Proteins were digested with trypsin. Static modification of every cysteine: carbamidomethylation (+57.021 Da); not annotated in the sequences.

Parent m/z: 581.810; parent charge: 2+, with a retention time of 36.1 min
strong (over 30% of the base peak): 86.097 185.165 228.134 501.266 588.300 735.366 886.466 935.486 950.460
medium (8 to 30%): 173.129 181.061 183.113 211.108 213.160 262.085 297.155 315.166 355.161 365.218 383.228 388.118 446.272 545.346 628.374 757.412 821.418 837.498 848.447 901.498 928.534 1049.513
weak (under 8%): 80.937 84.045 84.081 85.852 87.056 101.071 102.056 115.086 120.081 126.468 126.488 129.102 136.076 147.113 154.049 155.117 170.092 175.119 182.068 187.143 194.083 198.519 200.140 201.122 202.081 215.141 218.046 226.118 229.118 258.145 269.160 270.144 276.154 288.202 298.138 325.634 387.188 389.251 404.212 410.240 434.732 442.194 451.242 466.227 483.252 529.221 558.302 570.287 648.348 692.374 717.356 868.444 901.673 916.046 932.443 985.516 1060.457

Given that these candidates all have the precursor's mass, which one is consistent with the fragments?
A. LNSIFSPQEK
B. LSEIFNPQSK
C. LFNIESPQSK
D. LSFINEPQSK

A; LNSIFSPQEK.

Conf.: 0.99
Peak annotations: 86.097 -> immonium L/I; 735.366 -> y_6; 501.266 -> y_4; 935.486 -> y_8; 228.134 -> b_2; 588.300 -> y_5; 297.155 -> b_3-H2O; 315.166 -> b_3; 211.108 -> b_2-NH3; 183.113 -> SI-H2O internal; 848.447 -> y_7; 355.161 -> PQE internal; 1049.513 -> y_9; 173.129 -> SI-CO internal; 717.356 -> y_6-H2O; 226.118 -> PQ internal; 120.081 -> immonium F; 129.102 -> y_1-H2O; 200.140 -> a_2; 483.252 -> y_4-H2O; 442.194 -> SPQE internal; 201.122 -> SI internal; 258.145 -> y_2-H2O; 147.113 -> y_1; 202.081 -> NS internal; 276.154 -> y_2; 298.138 -> b_3-NH3; 102.056 -> immonium E; 87.056 -> immonium N; 570.287 -> y_5-H2O; 404.212 -> y_3; 558.302 -> b_5-NH3; 410.240 -> b_4-H2O; 387.188 -> y_3-NH3; 101.071 -> immonium Q; 84.045 -> immonium E-H2O; 84.081 -> immonium K-NH3
Looks chimeric with: LVEEM[Oxidation]VGTIR, charge 2, m/z 581.81; its peaks: 175.119 -> y_1; 213.160 -> b_2; 288.202 -> y_2; 389.251 -> y_3; 446.272 -> y_4; 692.374 -> y_6; 821.418 -> y_7; 950.460 -> y_8